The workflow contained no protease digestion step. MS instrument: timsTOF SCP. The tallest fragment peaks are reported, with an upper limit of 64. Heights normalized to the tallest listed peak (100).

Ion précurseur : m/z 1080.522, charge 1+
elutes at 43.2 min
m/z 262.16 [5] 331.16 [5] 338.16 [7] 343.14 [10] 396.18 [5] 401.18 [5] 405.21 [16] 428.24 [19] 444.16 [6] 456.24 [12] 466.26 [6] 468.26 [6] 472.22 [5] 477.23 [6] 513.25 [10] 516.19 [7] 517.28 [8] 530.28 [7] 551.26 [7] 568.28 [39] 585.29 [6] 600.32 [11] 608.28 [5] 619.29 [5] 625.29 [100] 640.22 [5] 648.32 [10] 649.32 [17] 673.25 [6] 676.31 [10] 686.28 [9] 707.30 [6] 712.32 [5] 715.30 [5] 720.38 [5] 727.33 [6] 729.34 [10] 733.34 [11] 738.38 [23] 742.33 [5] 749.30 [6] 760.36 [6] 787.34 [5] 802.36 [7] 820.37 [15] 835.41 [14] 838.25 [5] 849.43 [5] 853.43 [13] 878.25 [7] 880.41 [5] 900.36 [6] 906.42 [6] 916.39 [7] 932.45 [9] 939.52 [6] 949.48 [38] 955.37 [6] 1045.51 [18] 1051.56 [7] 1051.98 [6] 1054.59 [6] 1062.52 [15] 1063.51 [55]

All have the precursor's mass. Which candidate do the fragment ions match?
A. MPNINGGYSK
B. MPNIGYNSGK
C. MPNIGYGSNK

MPNIGYGSNK, option C. b and y ion matches: 5 for A, 9 for B and 11 for C.

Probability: 99%
Annotation:
625.29: y6
1063.51: p-NH3
568.28: y5
949.48: y9
738.38: y7
428.24: a4
405.21: y4
1062.52: p-H2O
820.37: b8
835.41: y8-NH3
456.24: b4
733.34: b7
676.31: b6
513.25: b5
648.32: a6
343.14: b3
932.45: y9-NH3
916.39: b9-H2O
802.36: b8-H2O
551.26: y5-NH3
608.28: y6-NH3
720.38: y7-H2O